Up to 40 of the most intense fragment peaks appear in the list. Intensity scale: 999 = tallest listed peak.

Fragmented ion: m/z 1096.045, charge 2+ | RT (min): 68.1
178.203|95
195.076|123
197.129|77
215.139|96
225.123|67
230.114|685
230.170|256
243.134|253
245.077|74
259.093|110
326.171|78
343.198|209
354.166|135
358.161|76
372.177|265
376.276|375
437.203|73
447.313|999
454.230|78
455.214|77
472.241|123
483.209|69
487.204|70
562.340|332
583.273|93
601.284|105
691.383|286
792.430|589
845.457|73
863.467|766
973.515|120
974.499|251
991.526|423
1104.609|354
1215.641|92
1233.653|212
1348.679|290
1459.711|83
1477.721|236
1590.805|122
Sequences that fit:
1. TQLEELEDELQATEDAK(tmt)	high
Cleavages seen: 15 of 16; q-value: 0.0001; Residues whose order the peaks leave open: T1-Q2
Ions assigned: 376.276 y1, 447.313 y2, 562.340 y3, 691.383 y4, 792.430 y5, 863.467 y6, 991.526 y7, 1104.609 y8, 1233.653 y9, 1348.679 y10, 1477.721 y11, 1590.805 y12, 230.114 b2, 343.198 b3, 472.241 b4, 601.284 b5, 845.457 y6-18, 973.515 y7-18, 974.499 y7-17, 1215.641 y9-18, 1459.711 y11-18, 326.171 b3-17, 454.230 b4-18, 455.214 b4-17, 583.273 b5-18, 215.139 LE-28 internal, 225.123 LE-18 internal, 243.134 LE internal, 245.077 ED internal, 259.093 EE internal, 354.166 LEE-18 internal, 358.161 LED internal, 372.177 LEE internal, 487.204 ELED internal, 230.170 cleaved tag

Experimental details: The sample derives from Mus musculus. Recorded for this sample: run type: fraction series; material: liver; genotype: Hlcs floxed; time: 24 h fasted; tmt mix: eGFP-injected control and iCre-injected Hlcs liver knockout; fraction: 18. Peptides were generated by digestion with trypsin. Run on Orbitrap Fusion Lumos, fragmented with HCD.